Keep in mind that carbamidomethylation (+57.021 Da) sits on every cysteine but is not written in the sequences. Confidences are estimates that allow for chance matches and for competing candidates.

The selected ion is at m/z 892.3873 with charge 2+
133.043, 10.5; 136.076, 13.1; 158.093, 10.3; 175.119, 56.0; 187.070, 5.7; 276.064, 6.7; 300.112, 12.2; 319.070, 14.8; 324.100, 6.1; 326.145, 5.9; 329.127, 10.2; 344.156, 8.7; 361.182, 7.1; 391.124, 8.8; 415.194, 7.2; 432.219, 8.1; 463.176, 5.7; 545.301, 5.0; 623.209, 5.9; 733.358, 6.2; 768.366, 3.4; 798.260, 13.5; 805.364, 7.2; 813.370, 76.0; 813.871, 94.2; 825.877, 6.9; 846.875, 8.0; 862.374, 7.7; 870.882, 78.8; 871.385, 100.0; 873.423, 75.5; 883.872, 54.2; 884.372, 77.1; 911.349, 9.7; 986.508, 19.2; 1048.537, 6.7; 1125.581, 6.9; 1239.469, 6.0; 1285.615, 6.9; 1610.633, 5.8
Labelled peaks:
175.119 y1
361.182 y3
432.219 y4
545.301 y5
873.423 y8
986.508 y9
733.358 y12++
813.370 y13++
319.070 b2
798.260 b5
911.349 b6
1239.469 b9
158.093 y1-NH3
344.156 y3-NH3
415.194 y4-NH3
1125.581 y10-NH3
1285.615 y11-NH3
883.872 precursor-NH3++
187.070 internal GE
324.100 internal CY
329.127 internal PAC
133.043 imm(C(cam))
136.076 imm(Y)
813.871 y13++ M+1
884.372 precursor-NH3++ M+1
Assignment: [+43.0058]-DCYCRIPACIAGER (confidence 99%)
PTMs: carbamylation on the N-terminus
Formula: C71H114N24O24S3
Theoretical neutral mass: 1782.7600 Da
Precursor mass error: +0.0 ppm
Explained intensity: 69%
Bonds covered: 8 of 13
Source protein: Neutrophil defensin 3 (DEFA3, P59666)
Location: 65-78

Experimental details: The origin of the sample is Homo sapiens. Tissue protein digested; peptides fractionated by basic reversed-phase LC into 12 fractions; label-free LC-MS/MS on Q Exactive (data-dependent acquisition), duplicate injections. Sample details: material: lung tissue; clinical group: lung squamous cell carcinoma tumor; method: label-free LC-MS/MS, Q Exactive, basic reversed-phase fractionation; fraction: bRPLC fraction 02. Ion dissociation was performed by HCD.